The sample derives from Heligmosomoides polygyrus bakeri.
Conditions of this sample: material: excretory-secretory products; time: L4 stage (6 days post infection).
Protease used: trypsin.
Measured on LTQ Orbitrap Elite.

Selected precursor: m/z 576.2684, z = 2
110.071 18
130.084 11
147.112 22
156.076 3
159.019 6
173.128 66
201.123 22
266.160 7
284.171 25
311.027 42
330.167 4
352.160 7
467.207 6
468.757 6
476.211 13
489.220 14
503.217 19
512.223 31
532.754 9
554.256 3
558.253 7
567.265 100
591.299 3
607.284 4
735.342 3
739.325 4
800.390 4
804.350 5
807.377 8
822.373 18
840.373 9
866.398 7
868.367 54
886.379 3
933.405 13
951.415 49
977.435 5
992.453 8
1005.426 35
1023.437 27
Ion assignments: y1 at 147.112; y2 at 284.171; y5 at 607.284; y6 at 735.342; y7 at 822.373; y8 at 951.415; y8^2+ at 476.211; y9^2+ at 532.754; b2 at 201.123; b3 at 330.167; b8 at 868.367; b9 at 1005.426; b9^2+ at 503.217; y1-17 at 130.084; y2-18 at 266.160; y8-18 at 933.405; y8-18^2+ at 467.207; a2 at 173.128; a8 at 840.373; a9 at 977.435; precursor-18^2+ at 567.265; Imm-H at 110.071
Likeliest peptide: SIESQTAEHK, carrying a sodium ion in place of a proton (+21.982 Da) at an undetermined site
Confidence: 0.90
Organism: Heligmosomoides polygyrus
Precursor neutral mass: 1150.522 Da